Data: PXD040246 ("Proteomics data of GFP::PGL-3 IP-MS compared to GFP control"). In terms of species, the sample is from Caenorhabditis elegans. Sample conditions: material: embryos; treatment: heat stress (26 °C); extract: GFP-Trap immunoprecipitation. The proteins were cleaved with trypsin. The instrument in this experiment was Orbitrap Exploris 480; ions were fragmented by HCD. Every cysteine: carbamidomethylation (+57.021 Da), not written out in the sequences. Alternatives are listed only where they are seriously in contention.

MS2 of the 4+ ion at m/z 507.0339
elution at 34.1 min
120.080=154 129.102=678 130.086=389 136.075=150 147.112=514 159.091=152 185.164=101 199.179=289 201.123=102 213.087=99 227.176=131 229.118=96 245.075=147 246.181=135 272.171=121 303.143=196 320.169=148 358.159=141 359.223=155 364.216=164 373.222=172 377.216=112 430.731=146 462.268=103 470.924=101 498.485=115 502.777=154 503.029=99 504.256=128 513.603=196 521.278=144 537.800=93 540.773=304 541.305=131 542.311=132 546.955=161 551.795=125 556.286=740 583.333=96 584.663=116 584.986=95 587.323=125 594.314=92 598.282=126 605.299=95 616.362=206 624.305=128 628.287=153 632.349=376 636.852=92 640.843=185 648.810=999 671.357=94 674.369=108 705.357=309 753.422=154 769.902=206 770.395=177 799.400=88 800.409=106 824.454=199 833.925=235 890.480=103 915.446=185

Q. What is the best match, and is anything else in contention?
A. YRPSKLDELVAHEQIVK
ID confidence: confident

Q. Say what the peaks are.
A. {"y1-H2O": 129.102, "y1-NH3": 130.086, "Y immonium": 136.075, "y1": 147.112, "int(LD-CO)": 201.123, "int(LD)": 229.118, "int(DE)": 245.075, "y2": 246.181, "b2-NH3": 303.143, "b2": 320.169, "int(LDE)": 358.159, "b6-H2O²⁺": 364.216, "b6²⁺": 373.222, "y6²⁺": 377.216, "b7²⁺": 430.731, "y8²⁺": 462.268, "parent-NH3⁴⁺": 502.777, "parent-NH3⁴⁺ M+1": 503.029, "b4": 504.256, "b13³⁺": 513.603, "b9²⁺": 551.795, "b14³⁺": 556.286, "y10²⁺": 583.333, "y5": 616.362, "b5": 632.349, "b11²⁺": 636.852, "y11²⁺": 640.843, "y6": 753.422, "b13²⁺": 769.902, "y7": 824.454, "b14²⁺": 833.925, "b15²⁺": 890.480}

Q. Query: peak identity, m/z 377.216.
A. m/z 377.216 = y6²⁺; the last 6 residues (HEQIVK), charge 2+.

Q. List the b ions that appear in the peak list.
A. b2, b4, b5, b6, b7, b9, b11, b13, b14 and b15.

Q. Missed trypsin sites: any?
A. 1 left uncut: after K5.

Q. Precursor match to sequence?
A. Calc. m/z 507.0336, error +0.5 ppm.